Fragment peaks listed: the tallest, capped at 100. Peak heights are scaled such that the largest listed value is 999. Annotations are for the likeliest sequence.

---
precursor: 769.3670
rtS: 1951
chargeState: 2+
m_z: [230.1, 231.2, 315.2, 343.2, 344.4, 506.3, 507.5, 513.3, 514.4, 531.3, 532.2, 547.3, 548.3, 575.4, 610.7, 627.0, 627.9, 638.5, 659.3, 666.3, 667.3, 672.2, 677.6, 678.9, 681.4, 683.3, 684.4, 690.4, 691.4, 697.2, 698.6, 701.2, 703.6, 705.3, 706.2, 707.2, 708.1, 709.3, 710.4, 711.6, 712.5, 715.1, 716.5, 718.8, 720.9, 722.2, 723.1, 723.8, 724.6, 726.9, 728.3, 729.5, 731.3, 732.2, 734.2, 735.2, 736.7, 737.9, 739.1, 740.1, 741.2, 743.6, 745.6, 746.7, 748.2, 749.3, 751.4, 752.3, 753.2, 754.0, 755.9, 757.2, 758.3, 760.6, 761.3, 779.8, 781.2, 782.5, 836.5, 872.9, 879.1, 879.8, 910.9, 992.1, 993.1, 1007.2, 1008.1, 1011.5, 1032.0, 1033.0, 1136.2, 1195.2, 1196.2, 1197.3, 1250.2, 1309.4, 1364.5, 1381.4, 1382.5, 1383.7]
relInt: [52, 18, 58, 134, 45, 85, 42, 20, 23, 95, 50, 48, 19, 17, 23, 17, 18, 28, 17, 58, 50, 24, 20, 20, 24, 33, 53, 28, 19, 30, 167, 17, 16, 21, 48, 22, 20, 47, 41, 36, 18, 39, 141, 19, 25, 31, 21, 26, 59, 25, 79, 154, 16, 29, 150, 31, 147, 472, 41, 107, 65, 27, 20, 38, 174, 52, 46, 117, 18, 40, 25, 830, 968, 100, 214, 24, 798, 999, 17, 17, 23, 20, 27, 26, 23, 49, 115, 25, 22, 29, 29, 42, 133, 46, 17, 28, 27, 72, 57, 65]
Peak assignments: 531.3 y4 | 757.2 y6 +PE | 343.2 b1 +(tmt)-I | 506.3 b2 +Y | 666.3 b3 +C(cam) | 781.2 b4 +D | 315.2 a1 | 760.6 precursor-H2O²⁺ | 761.3 precursor-NH3²⁺
Proposed peptides:
#1 (tmt)-IYC(cam)DPEQNNR	very high
Mods: a TMT 6/10/11-plex tag on the N-terminus and carbamidomethylation on C3
Molecular formula: C61[13C]4H101N18[15N]O22S
Matched intensity: 27%
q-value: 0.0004
From protein: Collagen alpha-1(XXI) chain (COL21A1, Q96P44)
Residues: 408-417
Neutral mass: 1536.719 Da

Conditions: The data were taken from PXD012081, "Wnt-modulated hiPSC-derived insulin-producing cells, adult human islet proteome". Organism of origin: Homo sapiens. The sample: run type: fraction series; material: hiPSC-derived pancreatic endocrine cells and adult pancreatic islets (mixed in TMT pool); extract: basic pH reversed-phase peptide fraction. Proteins were digested with trypsin. Which instrument and fragmentation? Orbitrap Fusion and CID. The fragment scans are low resolution (about ±0.5 m/z).